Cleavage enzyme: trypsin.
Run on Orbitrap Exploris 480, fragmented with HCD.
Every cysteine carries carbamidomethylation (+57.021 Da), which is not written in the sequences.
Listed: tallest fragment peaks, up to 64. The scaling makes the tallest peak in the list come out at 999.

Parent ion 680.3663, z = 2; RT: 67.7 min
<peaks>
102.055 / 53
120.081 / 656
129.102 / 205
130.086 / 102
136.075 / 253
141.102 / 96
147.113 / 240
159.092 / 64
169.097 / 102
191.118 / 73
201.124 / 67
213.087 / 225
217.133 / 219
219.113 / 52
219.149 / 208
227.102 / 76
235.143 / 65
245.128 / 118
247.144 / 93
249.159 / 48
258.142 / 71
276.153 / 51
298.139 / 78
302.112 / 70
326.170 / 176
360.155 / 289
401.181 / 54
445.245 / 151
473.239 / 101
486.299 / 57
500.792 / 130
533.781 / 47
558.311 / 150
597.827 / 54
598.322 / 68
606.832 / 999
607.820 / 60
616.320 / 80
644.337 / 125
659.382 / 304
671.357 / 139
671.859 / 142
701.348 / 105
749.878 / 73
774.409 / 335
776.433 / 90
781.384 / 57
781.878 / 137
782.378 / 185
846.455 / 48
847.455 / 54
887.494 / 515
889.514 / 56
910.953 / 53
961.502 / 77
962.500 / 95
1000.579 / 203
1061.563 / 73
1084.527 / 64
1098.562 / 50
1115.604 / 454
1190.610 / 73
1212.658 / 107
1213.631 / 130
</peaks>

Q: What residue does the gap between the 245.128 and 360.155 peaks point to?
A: Measured gap 115.027 versus residue mass 115.027: a match to aspartate (D).

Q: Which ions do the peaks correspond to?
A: {"y(10)^2": 606.832, "imm(F)": 120.081, "y(7)": 887.494, "y(9)": 1115.604, "y(6)": 774.409, "y(5)": 659.382, "b(3)": 360.155, "y(1)": 147.113, "internal PD": 213.087, "a(2)": 217.133, "y(1)-H2O": 129.102, "y(8)": 1000.579, "internal PDI": 326.170, "a(4)": 445.245, "y(9)^2": 558.311, "precursor-NH3^2": 671.859, "precursor-H2O^2": 671.357, "y(8)^2": 500.792, "b(2)": 245.128, "y(10)": 1212.658, "b(6)": 701.348, "y(1)-NH3": 130.086, "b(4)": 473.239, "y(2)-H2O": 258.142, "y(10)-NH3^2": 598.322, "y(10)-H2O^2": 597.827, "imm(E)": 102.055, "y(2)": 276.153}

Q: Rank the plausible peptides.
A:
  FPDILDNRIEK (0.99)